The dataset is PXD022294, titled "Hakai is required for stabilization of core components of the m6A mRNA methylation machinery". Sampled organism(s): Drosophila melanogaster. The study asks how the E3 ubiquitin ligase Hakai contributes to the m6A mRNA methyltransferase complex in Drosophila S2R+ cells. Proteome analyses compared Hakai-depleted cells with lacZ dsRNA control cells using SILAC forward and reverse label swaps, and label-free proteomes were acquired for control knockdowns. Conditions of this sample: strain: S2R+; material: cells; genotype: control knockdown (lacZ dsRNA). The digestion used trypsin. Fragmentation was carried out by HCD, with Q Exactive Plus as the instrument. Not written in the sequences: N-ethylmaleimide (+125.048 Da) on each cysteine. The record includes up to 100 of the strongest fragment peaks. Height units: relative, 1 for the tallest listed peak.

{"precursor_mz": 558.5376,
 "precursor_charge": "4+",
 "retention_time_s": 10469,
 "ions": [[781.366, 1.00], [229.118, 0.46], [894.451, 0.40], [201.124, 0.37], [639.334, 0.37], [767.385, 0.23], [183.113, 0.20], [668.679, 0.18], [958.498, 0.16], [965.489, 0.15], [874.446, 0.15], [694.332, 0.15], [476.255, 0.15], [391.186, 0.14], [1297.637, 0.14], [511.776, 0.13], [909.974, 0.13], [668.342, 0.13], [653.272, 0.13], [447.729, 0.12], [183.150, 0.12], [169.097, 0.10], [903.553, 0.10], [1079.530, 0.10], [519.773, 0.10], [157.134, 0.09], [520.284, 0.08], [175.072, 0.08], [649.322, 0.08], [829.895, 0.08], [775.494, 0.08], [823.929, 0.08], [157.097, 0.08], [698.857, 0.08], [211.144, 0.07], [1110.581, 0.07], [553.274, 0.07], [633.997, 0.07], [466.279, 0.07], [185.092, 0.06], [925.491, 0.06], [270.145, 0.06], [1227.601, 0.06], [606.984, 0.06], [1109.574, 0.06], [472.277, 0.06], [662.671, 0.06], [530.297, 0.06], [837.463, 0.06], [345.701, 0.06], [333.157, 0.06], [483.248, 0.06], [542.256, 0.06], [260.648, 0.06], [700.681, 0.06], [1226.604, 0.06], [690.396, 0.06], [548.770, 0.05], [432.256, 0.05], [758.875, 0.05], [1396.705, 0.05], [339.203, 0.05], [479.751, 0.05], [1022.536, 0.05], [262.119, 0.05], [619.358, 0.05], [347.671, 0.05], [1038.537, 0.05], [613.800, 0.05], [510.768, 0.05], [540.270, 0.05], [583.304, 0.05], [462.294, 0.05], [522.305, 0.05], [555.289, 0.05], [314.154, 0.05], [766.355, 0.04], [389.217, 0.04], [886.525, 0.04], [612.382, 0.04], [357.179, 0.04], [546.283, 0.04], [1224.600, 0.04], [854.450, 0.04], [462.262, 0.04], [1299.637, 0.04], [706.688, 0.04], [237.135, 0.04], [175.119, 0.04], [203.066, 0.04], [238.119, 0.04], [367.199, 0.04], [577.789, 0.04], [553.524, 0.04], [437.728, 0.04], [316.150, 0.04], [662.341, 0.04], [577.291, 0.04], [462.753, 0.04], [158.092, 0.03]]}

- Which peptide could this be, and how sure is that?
  LDSPATLHVAFNALSCYRK [0.99]

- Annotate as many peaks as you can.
  466.279 (y3), 694.332 (y4), 347.671 (y4²⁺), 781.366 (y5), 391.186 (y5²⁺), 894.451 (y6), 447.729 (y6²⁺), 965.489 (y7), 483.248 (y7²⁺), 1079.530 (y8), 540.270 (y8²⁺), 1226.604 (y9), 613.800 (y9²⁺), 1297.637 (y10), 649.322 (y10²⁺), 1396.705 (y11), 698.857 (y11²⁺), 767.385 (y12²⁺), 823.929 (y13²⁺), 874.446 (y14²⁺), 583.304 (y14³⁺), 909.974 (y15²⁺), 606.984 (y15³⁺), 958.498 (y16²⁺), 639.334 (y16³⁺), 479.751 (y16⁴⁺), 668.342 (y17³⁺), 706.688 (y18³⁺), 229.118 (b2), 316.150 (b3), 758.875 (y12-NH3²⁺), 201.124 (a2), 157.097 (int SP-CO), 169.097 (int PA), 175.072 (int DS-CO), 185.092 (int SP), 203.066 (int DS), 237.135 (int HV), 262.119 (int FN), 270.145 (int PAT), 333.157 (int AFN), 357.179 (int SPAT), 520.284 (int PATLH), 619.358 (int PATLHV), 668.679 (y17³⁺ M+1), 1227.601 (y9 M+1)